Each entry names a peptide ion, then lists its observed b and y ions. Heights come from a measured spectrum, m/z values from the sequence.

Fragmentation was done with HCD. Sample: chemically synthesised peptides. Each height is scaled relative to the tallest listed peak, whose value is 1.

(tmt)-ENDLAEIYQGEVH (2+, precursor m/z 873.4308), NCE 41
156.077 = 1.00 = y1
255.145 = 0.18 = y2
359.213 = 0.10 = b1
384.188 = 0.02 = y3
441.209 = 0.04 = y4
473.256 = 0.07 = b2
588.283 = 0.64 = b3
701.367 = 0.28 = b4
772.404 = 0.33 = b5
901.446 = 0.65 = b6
1014.531 = 0.15 = b7
1177.594 = 0.03 = b8

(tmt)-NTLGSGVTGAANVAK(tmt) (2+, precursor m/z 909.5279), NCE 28
344.213 = 0.55 = b1
376.276 = 1.00 = y1
445.261 = 0.70 = b2
447.313 = 0.93 = y2
546.381 = 0.27 = y3
558.345 = 0.81 = b3
615.366 = 0.40 = b4
660.424 = 0.31 = y4
702.398 = 0.43 = b5
731.461 = 0.36 = y5
759.420 = 0.38 = b6
802.498 = 0.13 = y6
858.488 = 0.70 = b7
859.520 = 0.65 = y7
959.536 = 0.35 = b8
960.568 = 0.66 = y8
1016.557 = 0.13 = b9
1059.636 = 0.14 = y9
1087.594 = 0.23 = b10
1116.657 = 0.27 = y10
1158.632 = 0.19 = b11
1203.689 = 0.17 = y11
1260.711 = 0.47 = y12
1272.675 = 0.21 = b12
1371.743 = 0.16 = b13
1373.795 = 0.14 = y13
1442.780 = 0.14 = b14
1474.843 = 0.11 = y14

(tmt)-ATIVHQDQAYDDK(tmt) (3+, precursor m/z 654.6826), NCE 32
301.207 = 0.04 = b1
376.237 = 0.29 = b5^2
376.276 = 0.34 = y1
402.255 = 0.08 = b2
440.266 = 0.47 = b6^2
491.303 = 0.39 = y2
497.780 = 0.95 = b7^2
515.339 = 0.37 = b3
561.809 = 0.75 = b8^2
597.327 = 0.59 = b9^2
606.330 = 0.53 = y3
614.407 = 1.00 = b4
674.820 = 0.16 = y9^2
678.859 = 0.08 = b10^2
724.354 = 0.01 = y10^2
736.373 = 0.10 = b11^2
751.466 = 0.34 = b5
769.393 = 0.66 = y4
793.886 = 0.06 = b12^2
840.430 = 0.43 = y5
879.525 = 0.02 = b6
968.489 = 0.17 = y6
994.552 = 0.04 = b7
1083.516 = 0.29 = y7
1211.574 = 0.07 = y8
1348.633 = 0.01 = y9

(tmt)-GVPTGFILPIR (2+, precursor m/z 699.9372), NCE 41
175.119 = 0.61 = y1
287.192 = 1.00 = b1
385.256 = 0.32 = y3
386.260 = 0.78 = b2
483.313 = 0.02 = b3
498.340 = 0.11 = y4
584.361 = 0.08 = b4
641.382 = 0.40 = b5
758.492 = 0.03 = y6
788.450 = 0.69 = b6
815.514 = 0.12 = y7
901.534 = 0.32 = b7
916.561 = 0.10 = y8
1013.614 = 0.73 = y9
1014.619 = 0.43 = b8
1112.683 = 0.05 = y10

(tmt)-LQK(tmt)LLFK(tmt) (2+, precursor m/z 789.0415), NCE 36
343.254 = 0.59 = b1
376.276 = 1.00 = y1
471.313 = 0.49 = b2
523.344 = 0.83 = y2
527.873 = 0.30 = b5^2
553.889 = 0.20 = y5^2
601.407 = 0.26 = b6^2
617.918 = 0.61 = y6^2
636.428 = 0.65 = y3
749.512 = 0.64 = y4
828.571 = 0.78 = b3
941.655 = 0.83 = b4
1054.739 = 0.90 = b5
1106.770 = 0.43 = y5
1201.807 = 0.64 = b6
1234.829 = 0.58 = y6

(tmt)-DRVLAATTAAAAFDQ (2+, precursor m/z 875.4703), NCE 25
147.076 = 0.07 = y1
262.103 = 0.11 = y2
345.197 = 0.05 = b1
409.172 = 0.08 = y3
480.209 = 0.06 = y4
529.314 = 0.02 = b8^2
551.246 = 0.02 = y5
564.832 = 0.06 = b9^2
600.351 = 0.13 = b10^2
622.283 = 0.03 = y6
635.869 = 0.28 = b11^2
671.388 = 0.59 = b12^2
693.320 = 0.02 = y7
744.922 = 0.24 = b13^2
784.488 = 0.03 = b5
802.436 = 1.00 = b14^2
855.525 = 0.03 = b6
956.573 = 0.02 = b7
1057.620 = 0.03 = b8
1199.695 = 0.06 = b10
1270.732 = 0.09 = b11
1341.769 = 0.09 = b12
1405.743 = 0.02 = y14
1488.837 = 0.05 = b13
1603.864 = 0.03 = b14

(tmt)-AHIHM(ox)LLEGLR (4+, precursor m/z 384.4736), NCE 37
175.119 = 0.32 = y1
219.637 = 0.03 = b2^2
230.141 = 0.05 = b4^3
276.179 = 0.01 = b3^2
279.153 = 0.06 = b5^3
288.203 = 0.05 = y2
301.207 = 0.11 = b1
344.708 = 1.00 = b4^2
345.224 = 0.53 = y3
418.226 = 0.53 = b5^2
438.266 = 0.51 = b2
474.267 = 0.43 = y4
474.768 = 0.04 = b6^2
551.350 = 0.61 = b3
587.351 = 0.06 = y5
688.409 = 0.06 = b4